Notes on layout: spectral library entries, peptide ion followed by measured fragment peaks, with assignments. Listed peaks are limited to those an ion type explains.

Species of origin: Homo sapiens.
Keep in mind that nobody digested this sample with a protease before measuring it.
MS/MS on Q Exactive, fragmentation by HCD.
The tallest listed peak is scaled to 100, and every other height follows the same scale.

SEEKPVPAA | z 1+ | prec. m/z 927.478
<peaks>
70.066 ... 11 (imm. P)
84.081 ... 16 (imm. K-NH3)
169.096 ... 3 (internal-PA)
217.083 ... 6 (b2)
240.134 ... 20 (y3-H2O)
258.145 ... 67 (y3)
325.224 ... 15 (internal-KPV)
346.126 ... 12 (b3)
454.267 ... 58 (y5)
474.222 ... 13 (b4)
571.275 ... 10 (b5)
582.363 ... 9 (y6)
652.332 ... 3 (b6-H2O)
670.341 ... 100 (b6)
711.405 ... 10 (y7)
838.435 ... 12 (b8)
</peaks>
Reliability: 99%